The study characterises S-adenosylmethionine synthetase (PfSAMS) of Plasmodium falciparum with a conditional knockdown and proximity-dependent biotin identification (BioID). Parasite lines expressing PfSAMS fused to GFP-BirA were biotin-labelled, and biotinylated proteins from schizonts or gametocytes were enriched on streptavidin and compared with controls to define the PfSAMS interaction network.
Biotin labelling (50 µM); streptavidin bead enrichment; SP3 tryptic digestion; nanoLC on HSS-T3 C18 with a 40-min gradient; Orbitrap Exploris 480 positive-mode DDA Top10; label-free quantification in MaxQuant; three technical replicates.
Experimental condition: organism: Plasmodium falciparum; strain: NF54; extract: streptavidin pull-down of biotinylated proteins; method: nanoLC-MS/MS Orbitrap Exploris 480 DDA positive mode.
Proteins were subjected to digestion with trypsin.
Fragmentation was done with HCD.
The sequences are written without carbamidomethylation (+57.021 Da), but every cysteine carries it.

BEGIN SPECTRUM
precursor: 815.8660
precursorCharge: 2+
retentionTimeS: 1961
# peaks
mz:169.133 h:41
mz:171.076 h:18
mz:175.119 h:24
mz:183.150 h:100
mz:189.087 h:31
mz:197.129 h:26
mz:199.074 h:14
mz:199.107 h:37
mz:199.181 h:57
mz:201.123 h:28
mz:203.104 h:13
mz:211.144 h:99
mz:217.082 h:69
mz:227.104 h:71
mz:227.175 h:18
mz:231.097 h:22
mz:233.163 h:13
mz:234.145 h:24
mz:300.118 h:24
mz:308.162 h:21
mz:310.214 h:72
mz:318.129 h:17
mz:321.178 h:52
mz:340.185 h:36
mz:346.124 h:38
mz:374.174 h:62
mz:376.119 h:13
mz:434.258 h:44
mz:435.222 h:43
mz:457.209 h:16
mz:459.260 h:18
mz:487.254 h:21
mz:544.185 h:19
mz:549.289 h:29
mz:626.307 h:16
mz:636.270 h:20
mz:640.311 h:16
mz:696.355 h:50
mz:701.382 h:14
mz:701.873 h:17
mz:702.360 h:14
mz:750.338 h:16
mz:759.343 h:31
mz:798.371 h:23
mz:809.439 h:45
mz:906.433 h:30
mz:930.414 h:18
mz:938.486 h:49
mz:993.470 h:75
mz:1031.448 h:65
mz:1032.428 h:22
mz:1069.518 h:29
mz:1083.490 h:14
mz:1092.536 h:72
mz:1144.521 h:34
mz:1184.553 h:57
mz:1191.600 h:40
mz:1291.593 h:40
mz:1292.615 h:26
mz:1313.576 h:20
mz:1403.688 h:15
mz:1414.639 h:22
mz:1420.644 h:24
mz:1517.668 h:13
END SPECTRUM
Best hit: TDTEDMEIFDISSK (secure, 99%)
Modified residues: none; Molecular formula: C68H107N15O29S; Calculated monoisotopic mass: 1629.7080 Da; Precursor mass error: +5.8 ppm; Matched intensity: 33%; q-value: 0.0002; Order not fixed by the main ion series: T1-D2, S13-K14
Peak assignments: 217.082 -> b2+, 374.174 -> internal MEI, 1184.553 -> y10+, 321.178 -> y3+, 696.355 -> y6+, 938.486 -> y8+, 809.439 -> y7+, 434.258 -> y4+, 346.124 -> internal DTE, 189.087 -> a2+, 549.289 -> y5+, 1069.518 -> y9+, 234.145 -> y2+, 300.118 -> b3-H2O+, 1414.639 -> y12+, 1313.576 -> y11+, 544.185 -> b5-H2O+, 318.129 -> b3+, 199.074 -> b2-H2O+, 376.119 -> internal EDM